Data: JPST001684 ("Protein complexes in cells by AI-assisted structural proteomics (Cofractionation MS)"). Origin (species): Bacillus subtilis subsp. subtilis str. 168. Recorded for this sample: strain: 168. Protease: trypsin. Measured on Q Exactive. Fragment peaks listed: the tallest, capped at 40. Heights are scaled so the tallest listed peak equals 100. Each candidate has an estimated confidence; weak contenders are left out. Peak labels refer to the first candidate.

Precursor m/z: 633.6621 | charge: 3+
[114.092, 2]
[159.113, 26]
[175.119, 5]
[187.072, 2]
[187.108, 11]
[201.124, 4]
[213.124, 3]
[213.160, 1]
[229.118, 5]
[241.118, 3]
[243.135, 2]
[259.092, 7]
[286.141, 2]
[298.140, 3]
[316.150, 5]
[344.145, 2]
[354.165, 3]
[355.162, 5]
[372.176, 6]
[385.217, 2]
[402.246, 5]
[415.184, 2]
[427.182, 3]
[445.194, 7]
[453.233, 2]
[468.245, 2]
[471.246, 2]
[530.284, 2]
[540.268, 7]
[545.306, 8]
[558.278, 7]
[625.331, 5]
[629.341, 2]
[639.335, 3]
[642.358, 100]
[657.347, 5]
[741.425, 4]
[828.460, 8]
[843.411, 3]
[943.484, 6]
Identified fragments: y1 +R (175.119) | y3 +NI (402.246) | y4 +E(me) (545.306) | y5 +P (642.358) | y6 +V (741.425) | y7 +S (828.460) | y8 +D (943.484) | b2 +SV (187.108) | b3 +E (316.150) | b4 +E (445.194) | b5 +L (558.278) | b6 +V (657.347) | b8 +AD (843.411) | y3-NH3 (385.217) | y5-NH3 (625.331) | b3-H2O (298.140) | b4-H2O (427.182) | b5-H2O (540.268) | b6-H2O (639.335) | a2 (159.113) | a5 (530.284) | int(AD) (187.072) | int(VE-CO) (201.124) | int(PE(me)-CO) (213.124) | int(LV) (213.160) | int(VE) (229.118) | int(PE(me)) (241.118) | int(EL) (243.135) | int(EE) (259.092) | int(VAD) (286.141) | int(DLD) (344.145) | int(EEL-H2O) (354.165) | int(PE(me)N) (355.162) | int(EEL) (372.176) | int(ADLD) (415.184) | int(PE(me)NI) (468.245) | int(VEEL) (471.246)
Top hit: SVEELVADLDSVPE(me)NIR
Probability: 0.90
Chemical formula: C81H135N21O31
Precursor error: +0.6 ppm
From protein: Superoxide dismutase [Mn] (sodA, P54375)
Residues: 53-69
Species: Bacillus subtilis
Precursor neutral mass: 1897.964 Da